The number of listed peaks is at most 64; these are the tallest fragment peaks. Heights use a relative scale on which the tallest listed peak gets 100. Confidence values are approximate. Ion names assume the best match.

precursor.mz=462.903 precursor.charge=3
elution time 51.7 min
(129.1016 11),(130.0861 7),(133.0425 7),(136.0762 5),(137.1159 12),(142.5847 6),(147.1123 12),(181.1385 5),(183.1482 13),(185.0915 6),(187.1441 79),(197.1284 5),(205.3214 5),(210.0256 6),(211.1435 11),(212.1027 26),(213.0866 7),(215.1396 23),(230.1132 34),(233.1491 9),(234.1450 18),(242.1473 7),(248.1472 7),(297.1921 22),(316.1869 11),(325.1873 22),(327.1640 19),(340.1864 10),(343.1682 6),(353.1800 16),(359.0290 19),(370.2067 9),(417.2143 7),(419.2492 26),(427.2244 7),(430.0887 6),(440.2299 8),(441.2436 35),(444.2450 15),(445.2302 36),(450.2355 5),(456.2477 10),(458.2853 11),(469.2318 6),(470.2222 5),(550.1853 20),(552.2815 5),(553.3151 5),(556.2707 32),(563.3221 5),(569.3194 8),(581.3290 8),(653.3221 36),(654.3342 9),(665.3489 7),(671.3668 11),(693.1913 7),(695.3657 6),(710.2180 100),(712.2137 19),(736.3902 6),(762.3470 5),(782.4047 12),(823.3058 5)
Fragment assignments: y2 +GR[+10.0083] (242.1473); y3 +Q (370.2067); y4 +A (441.2436); y5 +D (556.2707); y6 +P (653.3221); y6++ (327.1640); y3-NH3 (353.1800); b2-H2O (248.1472); b4-H2O (458.2853)
Ranked matches: {"EK[+8.0142]PLEEPDAQGR[+10.0083]": 0.85, "anything else": 0.15}
PTMs: a heavy SILAC label on K2 and a heavy SILAC label on R12 | Theoretical neutral mass: 1385.6906 Da | Matched intensity: 18% | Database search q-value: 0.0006 | Protein match: Death-inducer obliterator 1 (DIDO1, Q9BTC0) | Location: 2097-2108 | Organism: Homo sapiens | Observed mass: 1385.687 Da | Order not shown by the fragments: E1-E6, G11-R12

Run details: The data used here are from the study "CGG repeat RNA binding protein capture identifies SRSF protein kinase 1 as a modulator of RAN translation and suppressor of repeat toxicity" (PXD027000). Sample source (organism): Homo sapiens. Sample details: strain: HEK293T; material: cells; extract: FLAG pull-down of PP7-tagged RNA. Proteins were subjected to digestion with trypsin. The fragmentation method was HCD, and the measurements were made on Orbitrap Fusion.